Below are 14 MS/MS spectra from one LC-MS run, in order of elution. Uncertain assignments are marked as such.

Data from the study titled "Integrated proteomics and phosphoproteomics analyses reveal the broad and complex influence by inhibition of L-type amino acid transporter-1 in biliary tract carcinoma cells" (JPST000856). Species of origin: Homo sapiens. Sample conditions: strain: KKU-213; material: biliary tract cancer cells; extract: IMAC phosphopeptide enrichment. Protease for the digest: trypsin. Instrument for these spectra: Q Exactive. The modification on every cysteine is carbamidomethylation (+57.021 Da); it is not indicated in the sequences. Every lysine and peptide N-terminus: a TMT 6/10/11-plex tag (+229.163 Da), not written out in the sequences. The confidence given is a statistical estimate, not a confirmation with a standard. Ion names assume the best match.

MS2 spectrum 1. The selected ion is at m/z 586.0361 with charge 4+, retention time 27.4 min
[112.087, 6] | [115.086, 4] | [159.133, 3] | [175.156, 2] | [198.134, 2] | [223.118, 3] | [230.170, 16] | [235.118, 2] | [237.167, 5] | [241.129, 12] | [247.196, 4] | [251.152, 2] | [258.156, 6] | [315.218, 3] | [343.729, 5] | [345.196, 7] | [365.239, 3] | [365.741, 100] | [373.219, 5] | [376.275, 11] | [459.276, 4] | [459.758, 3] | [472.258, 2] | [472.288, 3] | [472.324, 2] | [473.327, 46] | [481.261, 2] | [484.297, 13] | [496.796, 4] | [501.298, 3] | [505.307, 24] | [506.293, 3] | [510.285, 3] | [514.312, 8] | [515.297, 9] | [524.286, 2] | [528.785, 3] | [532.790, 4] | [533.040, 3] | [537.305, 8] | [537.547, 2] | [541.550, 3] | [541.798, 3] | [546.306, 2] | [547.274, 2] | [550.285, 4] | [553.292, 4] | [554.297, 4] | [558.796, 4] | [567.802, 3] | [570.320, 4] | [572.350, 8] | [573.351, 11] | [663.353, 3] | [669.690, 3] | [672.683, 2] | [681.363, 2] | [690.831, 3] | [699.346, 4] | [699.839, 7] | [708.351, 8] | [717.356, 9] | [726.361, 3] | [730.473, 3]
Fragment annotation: y1 (376.275); y2 (473.327); y2++ (237.167); y3++ (315.218); y4 (730.473); y4++ (365.741); y7++ (515.297); b1 (345.196); b2 (501.298); b2++ (251.152); y7-H2O++ (506.293); b3-H3PO4 (570.320); b7-H3PO4++ (524.286); int PH (235.118); int TR (258.156); imm(R-NH3) (112.087); cleaved tag (230.170)
Proposed peptide: DRS(+79.97)PHRSS(+79.97)PSDTRPK
P(correct): 50%
Other possibilities: DRS(+79.97)PHRSSPS(+79.97)DTRPK, probability 25%; DRSPHRS(+79.97)S(+79.97)PSDTRPK, probability 5%; DRS(+79.97)PHRSSPSDT(+79.97)RPK, probability 5%; another sequence or form, probability 15%
These differ only in where the modification sits.
Precursor neutral mass: 2340.115 Da

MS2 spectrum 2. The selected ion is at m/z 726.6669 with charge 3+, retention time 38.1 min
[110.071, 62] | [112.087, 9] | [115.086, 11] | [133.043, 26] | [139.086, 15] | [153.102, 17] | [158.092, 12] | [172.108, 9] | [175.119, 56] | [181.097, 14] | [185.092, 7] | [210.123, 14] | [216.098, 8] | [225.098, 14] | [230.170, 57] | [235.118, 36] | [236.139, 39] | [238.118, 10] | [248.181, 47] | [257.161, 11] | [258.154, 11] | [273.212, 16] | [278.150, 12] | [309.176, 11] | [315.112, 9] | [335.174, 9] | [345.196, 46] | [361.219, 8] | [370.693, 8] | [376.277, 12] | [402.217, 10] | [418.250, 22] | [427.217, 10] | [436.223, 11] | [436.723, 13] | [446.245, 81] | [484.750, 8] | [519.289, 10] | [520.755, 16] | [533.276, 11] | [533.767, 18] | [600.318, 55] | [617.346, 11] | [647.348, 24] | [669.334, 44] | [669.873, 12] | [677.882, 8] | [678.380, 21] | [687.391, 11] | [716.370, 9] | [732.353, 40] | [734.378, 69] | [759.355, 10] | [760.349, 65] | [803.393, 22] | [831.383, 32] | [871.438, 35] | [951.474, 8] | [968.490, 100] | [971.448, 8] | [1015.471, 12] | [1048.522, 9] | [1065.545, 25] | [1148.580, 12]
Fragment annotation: y1 (175.119); y3 (361.219); y5 (519.289); y6 (647.348); y7 (734.378); y8 (871.438); y8++ (436.223); y9 (968.490); y9++ (484.750); y10 (1065.545); y10++ (533.276); b1 (345.196); b2 (446.245); b4 (600.318); b5 (760.349); b6 (831.383); y1-NH3 (158.092); y2-NH3 (257.161); y3-H2O++ (172.108); y7-H2O (716.370); y8-H2O++ (427.217); y10-NH3 (1048.522); y11-H3PO4 (1148.580); b8-H3PO4 (1015.471); a2 (418.250); a5 (732.353); a6 (803.393); int SQ (216.098); int HS (225.098); int PH (235.118); int PGC (315.112); imm(H) (110.071); imm(R-NH3) (112.087); imm(C(cam)) (133.043); cleaved tag (230.170)
Proposed peptide: DTPGCATT(+79.97)PPHSQASSVR
P(correct): 90%
Other possibilities: DTPGCAT(+79.97)TPPHSQASSVR, probability 10%
These differ only in where the modification sits.
Calculated mass: 2176.9775 Da
Backbone bonds with an ion: 13 of 17
Precursor neutral mass: 2176.979 Da

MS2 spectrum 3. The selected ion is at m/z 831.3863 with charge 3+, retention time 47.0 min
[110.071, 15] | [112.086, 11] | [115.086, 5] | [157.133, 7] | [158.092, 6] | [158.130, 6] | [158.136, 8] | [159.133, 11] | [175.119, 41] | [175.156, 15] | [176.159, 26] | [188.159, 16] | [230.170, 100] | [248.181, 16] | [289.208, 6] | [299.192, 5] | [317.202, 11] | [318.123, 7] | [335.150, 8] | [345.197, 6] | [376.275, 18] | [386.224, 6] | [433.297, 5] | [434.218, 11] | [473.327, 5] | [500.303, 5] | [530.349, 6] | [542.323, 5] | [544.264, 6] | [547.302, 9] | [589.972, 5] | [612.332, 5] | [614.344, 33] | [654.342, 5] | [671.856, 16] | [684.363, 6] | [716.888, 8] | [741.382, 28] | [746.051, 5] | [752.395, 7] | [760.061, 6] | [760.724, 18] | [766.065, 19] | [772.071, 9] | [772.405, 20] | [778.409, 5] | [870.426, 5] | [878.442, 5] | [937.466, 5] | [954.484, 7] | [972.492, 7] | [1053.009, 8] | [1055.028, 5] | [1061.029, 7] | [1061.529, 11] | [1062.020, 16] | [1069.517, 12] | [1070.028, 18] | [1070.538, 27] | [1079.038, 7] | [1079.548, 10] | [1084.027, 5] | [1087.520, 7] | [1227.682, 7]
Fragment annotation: y1 (175.119); y2 (335.150); y3 (434.218); y4 (547.302); y5 (684.363); y6 (741.382); y7 (870.426); y8 (1227.682); y8++ (614.344); y9++ (671.856); b1 (317.202); y1-NH3 (158.092); y2-NH3 (318.123); b2-H3PO4 (386.224); b3-H3PO4 (542.323); a1 (289.208); imm(H) (110.071); imm(R-NH3) (112.086); cleaved tag (230.170)
Proposed peptide: SS(+79.97)RS(+79.97)VEDDKEGHLVCR
P(correct): 85%
Other possibilities: S(+79.97)SRS(+79.97)VEDDKEGHLVCR, probability 10%
These differ only in where the modification sits.
Calculated mass: 2491.1333 Da
Backbone bonds with an ion: 10 of 15
Precursor neutral mass: 2491.137 Da

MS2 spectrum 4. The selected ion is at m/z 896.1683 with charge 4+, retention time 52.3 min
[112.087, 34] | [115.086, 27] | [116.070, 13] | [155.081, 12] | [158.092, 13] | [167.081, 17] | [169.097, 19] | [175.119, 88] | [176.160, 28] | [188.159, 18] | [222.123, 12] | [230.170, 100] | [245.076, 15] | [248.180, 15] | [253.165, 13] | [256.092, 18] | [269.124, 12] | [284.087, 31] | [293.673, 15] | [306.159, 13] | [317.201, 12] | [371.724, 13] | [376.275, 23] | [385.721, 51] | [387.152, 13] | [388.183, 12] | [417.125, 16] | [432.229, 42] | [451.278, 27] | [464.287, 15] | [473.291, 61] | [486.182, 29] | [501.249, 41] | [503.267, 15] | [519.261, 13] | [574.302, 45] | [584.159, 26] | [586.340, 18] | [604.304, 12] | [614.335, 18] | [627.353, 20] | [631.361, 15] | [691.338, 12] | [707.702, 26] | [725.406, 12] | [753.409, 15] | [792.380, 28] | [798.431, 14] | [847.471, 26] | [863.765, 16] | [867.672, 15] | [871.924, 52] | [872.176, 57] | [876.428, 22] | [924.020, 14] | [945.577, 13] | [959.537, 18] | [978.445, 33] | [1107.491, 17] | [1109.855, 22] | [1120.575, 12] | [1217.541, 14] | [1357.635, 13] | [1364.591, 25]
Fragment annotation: y1 (175.119); y5 (604.304); y6 (691.338); y7 (792.380); y9 (978.445); y10 (1107.491); y12 (1364.591); y25++ (1357.635); b1 (317.201); b2 (432.229); y1-NH3 (158.092); y3-NH3 (388.183); b3-H3PO4 (501.249); b4-H3PO4 (614.335); b5-H3PO4++ (385.721); int QEE (387.152); imm(R-NH3) (112.087); cleaved tag (230.170)
Proposed peptide: SDS(+79.97)IRPALNSPVERPSSDQEEGETSAQTER
P(correct): 60%
Other possibilities: SDSIRPALNS(+79.97)PVERPSSDQEEGETSAQTER, probability 15%; SDSIRPALNSPVERPSS(+79.97)DQEEGETSAQTER, probability 5%; SDSIRPALNSPVERPS(+79.97)SDQEEGETSAQTER, probability 5%
These differ only in where the modification sits.
Precursor neutral mass: 3580.644 Da

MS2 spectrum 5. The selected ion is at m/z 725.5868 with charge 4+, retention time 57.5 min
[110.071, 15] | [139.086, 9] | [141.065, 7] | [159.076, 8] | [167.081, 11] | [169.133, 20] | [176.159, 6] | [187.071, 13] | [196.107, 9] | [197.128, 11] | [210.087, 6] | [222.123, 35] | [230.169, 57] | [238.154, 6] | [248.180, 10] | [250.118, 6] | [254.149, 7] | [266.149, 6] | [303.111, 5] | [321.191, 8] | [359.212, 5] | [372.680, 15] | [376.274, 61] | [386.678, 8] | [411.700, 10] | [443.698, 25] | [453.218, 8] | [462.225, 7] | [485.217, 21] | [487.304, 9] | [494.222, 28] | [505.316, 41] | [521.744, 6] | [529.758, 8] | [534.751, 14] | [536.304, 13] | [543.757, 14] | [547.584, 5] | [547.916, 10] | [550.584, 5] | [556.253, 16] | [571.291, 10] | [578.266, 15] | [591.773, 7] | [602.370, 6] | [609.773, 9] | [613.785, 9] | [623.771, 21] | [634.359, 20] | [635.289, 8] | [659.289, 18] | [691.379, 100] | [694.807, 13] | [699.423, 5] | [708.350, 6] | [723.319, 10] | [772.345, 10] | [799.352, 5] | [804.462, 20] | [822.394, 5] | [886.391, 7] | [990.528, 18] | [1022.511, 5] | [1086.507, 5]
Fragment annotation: y1 (376.274); y2 (505.316); y3 (634.359); y4 (691.379); y5 (804.462); y7 (990.528); b1 (359.212); b3 (635.289); b4 (772.345); b4++ (386.678); b5 (886.391); b5++ (443.698); b6++ (494.222); b7 (1086.507); b7++ (543.757); b8++ (623.771); b9++ (659.289); b10++ (694.807); b11++ (723.319); y2-H2O (487.304); b3-CH4SO (571.291); b4-CH4SO (708.350); b5-CH4SO (822.394); b6-H2O++ (485.217); b7-CH4SO (1022.511); b7-H2O++ (534.751); int GT-H2O (141.065); int GT (159.076); int PV-CO (169.133); int GE (187.071); int PV (197.128); int PVG (254.149); int CAA (303.111); imm(H) (110.071); cleaved tag (230.169)
Proposed peptide: EM(+15.99)EHNTVCAAGTS(+79.97)PVGEIGEEK
P(correct): 85%
Other possibilities: EM(+15.99)EHNTVCAAGT(+79.97)SPVGEIGEEK, probability 10%
These differ only in where the modification sits.
Calculated mass: 2898.3182 Da
Backbone bonds with an ion: 16 of 21
Precursor neutral mass: 2898.318 Da

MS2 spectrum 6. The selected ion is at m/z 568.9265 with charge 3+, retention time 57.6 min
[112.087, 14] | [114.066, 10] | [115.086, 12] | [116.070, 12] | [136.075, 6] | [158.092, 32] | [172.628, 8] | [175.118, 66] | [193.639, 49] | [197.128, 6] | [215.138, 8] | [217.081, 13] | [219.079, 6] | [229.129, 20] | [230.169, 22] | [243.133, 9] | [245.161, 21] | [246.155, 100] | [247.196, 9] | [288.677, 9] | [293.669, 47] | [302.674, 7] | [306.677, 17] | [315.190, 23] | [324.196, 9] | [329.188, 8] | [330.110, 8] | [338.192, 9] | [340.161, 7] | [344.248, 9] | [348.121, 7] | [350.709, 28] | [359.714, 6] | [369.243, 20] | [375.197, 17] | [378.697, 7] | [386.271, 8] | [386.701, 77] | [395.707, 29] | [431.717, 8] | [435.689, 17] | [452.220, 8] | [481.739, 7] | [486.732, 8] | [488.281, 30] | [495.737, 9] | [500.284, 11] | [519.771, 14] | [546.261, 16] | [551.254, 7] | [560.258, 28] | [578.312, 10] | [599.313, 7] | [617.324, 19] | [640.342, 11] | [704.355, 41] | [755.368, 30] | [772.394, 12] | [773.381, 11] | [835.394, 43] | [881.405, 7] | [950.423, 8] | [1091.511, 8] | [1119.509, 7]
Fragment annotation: y1 (175.118); y2 (246.155); y3 (375.197); y4 (488.281); y5 (617.324); y6 (704.355); y7 (835.394); y8 (950.423); b1 (386.271); b1++ (193.639); b5++ (435.689); y1-NH3 (158.092); y2-NH3 (229.129); y5-H2O (599.313); b2-NH3 (500.284); b3-H3PO4++ (293.669); b4-H3PO4++ (329.188); b5-H3PO4 (772.394); b5-H3PO4++ (386.701); b6-H3PO4++ (452.220); b7-H3PO4++ (495.737); b8-H3PO4 (1119.509); b8-H3PO4++ (560.258); int EI-CO (215.138); int SE (217.081); int MS (219.079); int EI (243.133); int MSE-H2O (330.110); int MSE (348.121); imm(R-NH3) (112.087); cleaved tag (230.169)
Proposed peptide: RMS(+79.97)ADMSEIEAR
P(correct): 99%
Other possibilities: -
Calculated mass: 1703.7575 Da
Backbone bonds with an ion: 9 of 11
Precursor neutral mass: 1703.758 Da

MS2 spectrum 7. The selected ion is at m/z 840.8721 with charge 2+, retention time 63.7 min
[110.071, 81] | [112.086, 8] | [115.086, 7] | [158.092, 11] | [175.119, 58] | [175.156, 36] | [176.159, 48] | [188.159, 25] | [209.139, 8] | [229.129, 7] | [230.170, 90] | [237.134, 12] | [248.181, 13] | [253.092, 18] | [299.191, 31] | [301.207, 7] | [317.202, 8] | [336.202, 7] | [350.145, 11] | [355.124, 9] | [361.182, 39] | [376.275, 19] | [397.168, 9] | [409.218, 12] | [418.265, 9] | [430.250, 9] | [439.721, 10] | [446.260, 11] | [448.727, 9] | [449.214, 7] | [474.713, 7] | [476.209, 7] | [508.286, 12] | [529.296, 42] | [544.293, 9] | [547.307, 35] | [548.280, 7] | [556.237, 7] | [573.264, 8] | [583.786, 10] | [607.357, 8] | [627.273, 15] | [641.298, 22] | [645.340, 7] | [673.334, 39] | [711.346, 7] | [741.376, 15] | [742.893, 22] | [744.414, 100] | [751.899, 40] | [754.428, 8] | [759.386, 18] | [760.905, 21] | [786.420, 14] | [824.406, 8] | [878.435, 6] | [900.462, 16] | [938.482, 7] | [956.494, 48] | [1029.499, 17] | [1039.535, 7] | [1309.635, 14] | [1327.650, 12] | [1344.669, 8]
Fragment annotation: y1 (175.119); y3 (409.218); y4 (508.286); y5 (607.357); y6 (744.414); y8 (956.494); b1 (397.168); y1-NH3 (158.092); y2-NH3 (229.129); y8-H2O (938.482); y9-H3PO4 (1039.535); b2-H3PO4 (446.260); b3-H3PO4 (627.273); int HVV (336.202); int PDH (350.145); int PDHV (449.214); int PDHVV (548.280); int PDHVVY (711.346); imm(H) (110.071); imm(R-NH3) (112.086); cleaved tag (230.170)
Proposed peptide: S(+79.97)FT(+79.97)PDHVVYAR
P(correct): 99%
Other possibilities: -
Calculated mass: 1679.7313 Da
Backbone bonds with an ion: 7 of 10
Precursor neutral mass: 1679.730 Da

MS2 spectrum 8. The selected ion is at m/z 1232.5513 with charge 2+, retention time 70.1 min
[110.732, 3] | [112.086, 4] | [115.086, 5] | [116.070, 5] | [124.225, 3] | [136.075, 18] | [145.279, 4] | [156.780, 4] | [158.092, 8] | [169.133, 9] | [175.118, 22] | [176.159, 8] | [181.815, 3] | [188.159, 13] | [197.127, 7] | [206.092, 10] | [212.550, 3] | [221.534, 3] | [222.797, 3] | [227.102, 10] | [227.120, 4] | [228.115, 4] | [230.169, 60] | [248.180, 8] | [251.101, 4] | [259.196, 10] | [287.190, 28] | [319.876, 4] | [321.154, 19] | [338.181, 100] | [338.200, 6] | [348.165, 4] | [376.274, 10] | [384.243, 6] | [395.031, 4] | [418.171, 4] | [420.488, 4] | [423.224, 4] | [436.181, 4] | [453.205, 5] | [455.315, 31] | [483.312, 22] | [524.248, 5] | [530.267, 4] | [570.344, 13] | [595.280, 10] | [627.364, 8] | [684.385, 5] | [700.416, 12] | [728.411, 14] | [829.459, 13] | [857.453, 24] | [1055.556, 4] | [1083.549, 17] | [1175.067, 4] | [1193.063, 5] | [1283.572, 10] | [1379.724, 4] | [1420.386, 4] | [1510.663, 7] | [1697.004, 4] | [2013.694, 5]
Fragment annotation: y1 (175.118); y2 (338.181); y3 (453.205); y4 (524.248); y5 (595.280); b1 (287.190); b2 (384.243); b3 (483.312); b4 (570.344); b5 (627.364); b6 (728.411); b7 (857.453); b9 (1083.549); y1-NH3 (158.092); y2-NH3 (321.154); y3-NH3 (436.181); y11-H3PO4 (1283.572); a1 (259.196); a3 (455.315); a6 (700.416); a7 (829.459); a9 (1055.556); int PV-CO (169.133); int PV (197.127); int EP (227.102); int PEPV (423.224); imm(R-NH3) (112.086); imm(Y) (136.075); cleaved tag (230.169)
Proposed peptide: GPVSGTEPEPVYS(+79.97)MEAADYR
P(correct): 98%
Other possibilities: -
Calculated mass: 2463.0868 Da
Backbone bonds with an ion: 13 of 19
Precursor neutral mass: 2463.088 Da

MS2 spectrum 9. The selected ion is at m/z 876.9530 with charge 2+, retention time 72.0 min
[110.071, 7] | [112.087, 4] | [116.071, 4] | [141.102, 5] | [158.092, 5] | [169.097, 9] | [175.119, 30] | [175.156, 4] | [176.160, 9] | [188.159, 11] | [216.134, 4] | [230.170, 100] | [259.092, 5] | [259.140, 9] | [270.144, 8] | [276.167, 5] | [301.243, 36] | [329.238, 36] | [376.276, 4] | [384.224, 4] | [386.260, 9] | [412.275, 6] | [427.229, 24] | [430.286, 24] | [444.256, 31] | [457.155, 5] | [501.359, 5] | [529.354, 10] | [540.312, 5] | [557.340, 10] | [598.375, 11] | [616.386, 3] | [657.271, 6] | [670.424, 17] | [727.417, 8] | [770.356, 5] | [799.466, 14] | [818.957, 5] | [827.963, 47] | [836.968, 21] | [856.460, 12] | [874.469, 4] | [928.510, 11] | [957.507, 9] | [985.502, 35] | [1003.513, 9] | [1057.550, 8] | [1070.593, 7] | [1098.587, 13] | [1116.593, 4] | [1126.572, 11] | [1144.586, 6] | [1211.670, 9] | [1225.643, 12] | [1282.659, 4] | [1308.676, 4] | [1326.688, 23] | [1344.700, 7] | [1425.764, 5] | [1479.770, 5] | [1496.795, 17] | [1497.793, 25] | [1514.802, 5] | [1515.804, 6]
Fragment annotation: y1 (175.119); y2 (276.167); y4 (444.256); y5 (557.340); y6 (670.424); y7 (799.466); y8 (928.510); y9 (1057.550); b1 (329.238); b2 (430.286); b3 (529.354); y1-NH3 (158.092); y2-NH3 (259.140); y4-NH3 (427.229); y5-NH3 (540.312); y10-H3PO4 (1126.572); y11-H3PO4 (1225.643); y12-H3PO4 (1326.688); b2-H2O (412.275); b4-H3PO4 (598.375); b5-H3PO4 (727.417); b6-H3PO4 (856.460); b7-H3PO4 (985.502); b8-H3PO4 (1098.587); b9-H3PO4 (1211.670); a1 (301.243); a3 (501.359); prec-H3PO4++ (827.963); int PA-CO (141.102); int PA (169.097); int EE (259.092); int PAT (270.144); imm(R-NH3) (112.087); cleaved tag (230.170)
Proposed peptide: VTVS(+79.97)EEEILPATR
P(correct): 99%
Other possibilities: -
Calculated mass: 1751.8909 Da
Backbone bonds with an ion: 11 of 12
Precursor neutral mass: 1751.891 Da

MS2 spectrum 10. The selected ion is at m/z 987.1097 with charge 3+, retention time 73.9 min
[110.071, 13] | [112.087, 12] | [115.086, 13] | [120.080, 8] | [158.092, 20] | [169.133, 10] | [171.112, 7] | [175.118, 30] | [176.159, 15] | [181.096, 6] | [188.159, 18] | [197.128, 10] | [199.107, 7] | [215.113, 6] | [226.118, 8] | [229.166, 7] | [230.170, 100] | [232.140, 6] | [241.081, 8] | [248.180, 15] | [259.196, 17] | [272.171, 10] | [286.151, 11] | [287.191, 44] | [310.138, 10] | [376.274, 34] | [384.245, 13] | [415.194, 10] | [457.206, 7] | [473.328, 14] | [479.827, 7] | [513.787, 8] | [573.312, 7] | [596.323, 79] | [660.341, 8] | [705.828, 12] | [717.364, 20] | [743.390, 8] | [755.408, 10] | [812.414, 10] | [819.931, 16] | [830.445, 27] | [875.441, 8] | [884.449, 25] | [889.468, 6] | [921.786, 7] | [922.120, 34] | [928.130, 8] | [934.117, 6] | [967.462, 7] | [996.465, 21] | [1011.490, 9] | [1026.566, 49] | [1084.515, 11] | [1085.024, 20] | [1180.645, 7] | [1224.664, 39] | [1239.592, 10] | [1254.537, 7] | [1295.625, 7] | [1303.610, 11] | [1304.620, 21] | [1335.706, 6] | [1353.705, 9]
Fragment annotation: y1 (175.118); y2 (232.140); y7 (573.312); y8 (660.341); y9 (717.364); y10 (830.445); y12 (1026.566); y12++ (513.787); y14 (1224.664); y15 (1353.705); y16++ (755.408); y17++ (819.931); y18++ (884.449); b1 (287.191); b2 (384.245); b4 (596.323); b5 (743.390); y1-NH3 (158.092); y2-NH3 (215.113); y3-NH3 (286.151); y15-H2O (1335.706); y18-H2O++ (875.441); b6-H3PO4 (812.414); a1 (259.196); int PV-CO (169.133); int LG (171.112); int PT-H2O (181.096); int PV (197.128); int PT (199.107); int PPD (310.138); int EER (415.194); int PPDF (457.206); imm(R-NH3) (112.087); imm(F) (120.080); cleaved tag (230.170)
Proposed peptide: GPPDFS(+79.97)S(+79.97)DEEREPTPVLGSGAAAAGR
P(correct): 99%
Other possibilities: -
Calculated mass: 2958.3001 Da
Backbone bonds with an ion: 16 of 25
Precursor neutral mass: 2958.307 Da

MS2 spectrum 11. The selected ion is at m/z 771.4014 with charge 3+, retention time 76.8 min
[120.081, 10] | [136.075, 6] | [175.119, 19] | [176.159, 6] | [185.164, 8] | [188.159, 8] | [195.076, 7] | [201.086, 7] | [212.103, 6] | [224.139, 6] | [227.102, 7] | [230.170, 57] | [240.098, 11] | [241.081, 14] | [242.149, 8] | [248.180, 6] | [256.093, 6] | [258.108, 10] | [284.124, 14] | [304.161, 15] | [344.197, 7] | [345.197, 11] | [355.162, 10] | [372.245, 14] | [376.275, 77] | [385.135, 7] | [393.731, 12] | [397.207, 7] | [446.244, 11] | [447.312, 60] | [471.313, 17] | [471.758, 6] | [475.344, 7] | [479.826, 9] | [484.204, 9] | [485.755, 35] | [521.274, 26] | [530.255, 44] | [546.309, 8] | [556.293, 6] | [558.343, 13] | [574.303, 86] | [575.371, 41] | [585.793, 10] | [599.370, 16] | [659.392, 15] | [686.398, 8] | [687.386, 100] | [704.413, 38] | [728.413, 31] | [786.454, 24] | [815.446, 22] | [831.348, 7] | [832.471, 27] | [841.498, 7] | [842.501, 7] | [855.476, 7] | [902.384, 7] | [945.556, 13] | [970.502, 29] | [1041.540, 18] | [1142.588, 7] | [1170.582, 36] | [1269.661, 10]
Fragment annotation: y1 (376.275); y2 (447.312); y3 (575.371); y4 (704.413); y5 (832.471); y6 (945.556); b1 (345.197); b2 (446.244); b3 (574.303); b4 (687.386); b5 (786.454); y3-NH3 (558.343); y4-H2O (686.398); y4-NH3++ (344.197); y5-NH3 (815.446); b3-H2O (556.293); b6-H3PO4 (855.476); b7-H3PO4 (970.502); b8-H3PO4 (1041.540); b9-H3PO4 (1170.582); b10-H3PO4 (1269.661); a3 (546.309); a4 (659.392); int AE (201.086); int QE-H2O (240.098); int QI (242.149); int QE (258.108); cleaved tag (230.170)
Proposed peptide: DTQIVS(+79.97)DAEVIQEQAK
P(correct): 99%
Other possibilities: -
Calculated mass: 2311.1714 Da
Backbone bonds with an ion: 11 of 15
Precursor neutral mass: 2311.182 Da

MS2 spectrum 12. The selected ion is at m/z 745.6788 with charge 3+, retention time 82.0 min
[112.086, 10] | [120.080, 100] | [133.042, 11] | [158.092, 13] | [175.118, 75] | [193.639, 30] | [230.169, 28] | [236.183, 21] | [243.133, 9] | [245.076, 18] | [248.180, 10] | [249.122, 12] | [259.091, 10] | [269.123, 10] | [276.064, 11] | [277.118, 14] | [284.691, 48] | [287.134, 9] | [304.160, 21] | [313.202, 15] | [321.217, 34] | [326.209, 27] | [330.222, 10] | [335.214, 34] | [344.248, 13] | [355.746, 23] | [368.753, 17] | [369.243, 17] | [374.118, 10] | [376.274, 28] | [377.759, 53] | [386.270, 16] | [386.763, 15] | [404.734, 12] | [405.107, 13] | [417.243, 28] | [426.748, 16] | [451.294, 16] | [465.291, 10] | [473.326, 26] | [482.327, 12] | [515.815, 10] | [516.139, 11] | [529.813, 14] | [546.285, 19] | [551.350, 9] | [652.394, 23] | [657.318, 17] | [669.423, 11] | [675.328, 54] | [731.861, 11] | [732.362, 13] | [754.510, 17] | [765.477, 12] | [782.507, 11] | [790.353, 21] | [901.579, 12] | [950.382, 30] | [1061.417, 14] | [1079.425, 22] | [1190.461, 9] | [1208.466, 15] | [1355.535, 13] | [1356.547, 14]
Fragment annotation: y1 (175.118); y2 (304.160); y3 (417.243); y4 (546.285); y5 (675.328); y6 (790.353); y7 (950.382); y8 (1079.425); y9 (1208.466); y10 (1355.535); b1 (386.270); b1++ (193.639); y1-NH3 (158.092); y2-NH3 (287.134); y5-H2O (657.318); y8-H2O (1061.417); y9-H2O (1190.461); b2-NH3 (482.327); b3-H3PO4++ (284.691); b4-H3PO4 (669.423); b4-H3PO4++ (335.214); b5-H3PO4 (782.507); b6-H3PO4++ (465.291); b7-H3PO4++ (529.813); b10-H3PO4++ (731.861); int EL (243.133); int DE (245.076); int FE-CO (249.122); int EE (259.091); int CD (276.064); int FE (277.118); int DEE (374.118); int ECD (405.107); imm(R-NH3) (112.086); imm(F) (120.080); imm(C(cam)) (133.042); cleaved tag (230.169); b10-H3PO4++ iso1 (732.362); y10 iso1 (1356.547)
Proposed peptide: RLS(+79.97)TIFEECDEELER
P(correct): 95%
Other possibilities: -
Calculated mass: 2234.0129 Da
Backbone bonds with an ion: 11 of 14
Precursor neutral mass: 2234.015 Da

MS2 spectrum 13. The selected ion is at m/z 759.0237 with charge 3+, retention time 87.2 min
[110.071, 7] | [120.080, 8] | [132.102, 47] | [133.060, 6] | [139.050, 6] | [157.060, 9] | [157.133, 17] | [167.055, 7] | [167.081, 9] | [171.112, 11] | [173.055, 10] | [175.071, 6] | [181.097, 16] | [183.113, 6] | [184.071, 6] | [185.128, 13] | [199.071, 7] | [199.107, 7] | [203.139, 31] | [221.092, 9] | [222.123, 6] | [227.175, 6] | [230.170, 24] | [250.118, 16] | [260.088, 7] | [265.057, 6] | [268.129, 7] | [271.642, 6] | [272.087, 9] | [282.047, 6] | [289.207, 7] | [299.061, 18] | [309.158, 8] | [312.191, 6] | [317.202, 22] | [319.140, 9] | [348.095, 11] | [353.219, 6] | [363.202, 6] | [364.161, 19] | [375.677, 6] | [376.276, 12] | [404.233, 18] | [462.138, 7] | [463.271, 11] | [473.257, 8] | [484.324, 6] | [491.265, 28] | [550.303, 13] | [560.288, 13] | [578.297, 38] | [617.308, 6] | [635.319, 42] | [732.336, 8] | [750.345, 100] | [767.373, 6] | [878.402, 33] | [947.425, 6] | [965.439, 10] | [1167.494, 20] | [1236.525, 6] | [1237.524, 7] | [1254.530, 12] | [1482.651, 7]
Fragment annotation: y1 (132.102); y2 (203.139); b1 (317.202); b2 (404.233); b3 (491.265); b4 (578.297); b5 (635.319); b6 (750.345); b7 (878.402); b8 (965.439); b10 (1167.494); b11 (1254.530); y2-H2O (185.128); b3-H2O (473.257); b4-H2O (560.288); b5-H2O (617.308); b6-H2O (732.336); b8-H2O (947.425); b11-H2O (1236.525); a1 (289.207); a3 (463.271); a4 (550.303); int SS-H2O (157.060); int PT-CO (171.112); int GD (173.055); int SS (175.071); int PT-H2O (181.097); int PT (199.107); int LL (227.175); int SGD (260.088); int S(+79.97)P (265.057); int NS(+79.97) (282.047); int PTL (312.191); cleaved tag (230.170); b11-H2O iso1 (1237.524)
Proposed peptide: SSSSGDQSSDSLNS(+79.97)PTLLAL
P(correct): 85%
Other possibilities: SSSSGDQSSDSLNSPT(+79.97)LLAL, probability 15%
These differ only in where the modification sits.
Calculated mass: 2274.0467 Da
Backbone bonds with an ion: 12 of 19
Precursor neutral mass: 2274.049 Da

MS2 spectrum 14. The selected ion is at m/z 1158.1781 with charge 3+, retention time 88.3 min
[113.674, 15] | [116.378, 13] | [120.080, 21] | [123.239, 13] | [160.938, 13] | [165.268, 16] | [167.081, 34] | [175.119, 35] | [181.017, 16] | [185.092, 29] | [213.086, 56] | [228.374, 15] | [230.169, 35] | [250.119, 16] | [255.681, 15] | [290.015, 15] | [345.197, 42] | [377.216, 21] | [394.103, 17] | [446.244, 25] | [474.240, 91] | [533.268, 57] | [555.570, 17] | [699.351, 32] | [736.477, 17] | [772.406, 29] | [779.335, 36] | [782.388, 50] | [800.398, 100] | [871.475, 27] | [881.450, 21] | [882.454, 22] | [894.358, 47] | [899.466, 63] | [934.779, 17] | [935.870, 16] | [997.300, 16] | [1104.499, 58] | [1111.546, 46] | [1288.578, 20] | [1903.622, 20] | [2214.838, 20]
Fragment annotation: y1 (175.119); y4 (533.268); y6 (779.335); y7 (894.358); y9 (1104.499); b1 (345.197); b2 (474.240); b4 (699.351); b5 (800.398); b6 (899.466); b8 (1111.546); b5-H2O (782.388); b6-H2O (881.450); a2 (446.244); a5 (772.406); a6 (871.475); int PS-H2O (167.081); int PS (185.092); int PD (213.086); int ES(+79.97)P (394.103); imm(F) (120.080); cleaved tag (230.169); b6-H2O iso1 (882.454)
Proposed peptide: DEPQTVPDVPSFGES(+79.97)PPLS(+79.97)PIDMDTQER
P(correct): 60%
Other possibilities: DEPQTVPDVPS(+79.97)FGESPPLS(+79.97)PIDMDTQER, probability 20%; DEPQTVPDVPS(+79.97)FGES(+79.97)PPLSPIDMDTQER, probability 10%
These differ only in where the modification sits.
Precursor neutral mass: 3471.512 Da